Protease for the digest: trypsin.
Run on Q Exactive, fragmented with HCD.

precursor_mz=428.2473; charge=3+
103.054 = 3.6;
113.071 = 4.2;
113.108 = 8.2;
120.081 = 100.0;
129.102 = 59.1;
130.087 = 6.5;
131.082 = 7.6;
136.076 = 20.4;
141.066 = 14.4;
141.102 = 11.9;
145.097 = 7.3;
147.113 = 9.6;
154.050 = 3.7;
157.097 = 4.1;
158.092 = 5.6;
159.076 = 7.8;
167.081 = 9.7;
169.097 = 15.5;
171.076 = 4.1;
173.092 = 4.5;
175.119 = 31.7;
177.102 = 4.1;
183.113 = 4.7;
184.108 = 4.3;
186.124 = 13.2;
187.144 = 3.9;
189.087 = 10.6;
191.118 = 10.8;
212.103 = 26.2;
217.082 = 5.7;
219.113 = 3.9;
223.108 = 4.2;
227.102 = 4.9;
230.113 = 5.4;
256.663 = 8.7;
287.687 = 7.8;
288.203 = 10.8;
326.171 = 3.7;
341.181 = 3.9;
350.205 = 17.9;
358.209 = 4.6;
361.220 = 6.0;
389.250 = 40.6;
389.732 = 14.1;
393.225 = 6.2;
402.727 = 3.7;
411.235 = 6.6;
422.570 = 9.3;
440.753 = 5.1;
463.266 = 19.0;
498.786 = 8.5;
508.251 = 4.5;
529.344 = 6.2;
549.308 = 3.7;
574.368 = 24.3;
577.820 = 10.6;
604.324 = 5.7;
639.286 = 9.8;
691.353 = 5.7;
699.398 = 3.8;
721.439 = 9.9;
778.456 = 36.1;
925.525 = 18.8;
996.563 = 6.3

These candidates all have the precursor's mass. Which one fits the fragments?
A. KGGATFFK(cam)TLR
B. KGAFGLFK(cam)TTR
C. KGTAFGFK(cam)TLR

The answer is C.

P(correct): 0.90
Matched peaks: 120.081 = F immonium, 131.082 = internal GT-CO, 141.066 = internal GT-H2O, 145.097 = internal TA-CO, 158.092 = y1-NH3, 159.076 = internal GT, 169.097 = b2-NH3, 173.092 = internal TA, 175.119 = y1, 186.124 = b2, 191.118 = internal AF-CO, 212.103 = internal GTA-H2O, 219.113 = internal AF, 230.113 = internal GTA, 287.687 = y4++, 288.203 = y2, 341.181 = b4-NH3, 358.209 = b4, 361.220 = y5++, 389.250 = y3, 389.732 = y6++, 422.570 = parent-NH3+++, 463.266 = y7++, 498.786 = y8++, 549.308 = y9++, 574.368 = y4, 577.820 = y10++, 691.353 = b7-H2O, 721.439 = y5, 778.456 = y6, 925.525 = y7, 996.563 = y8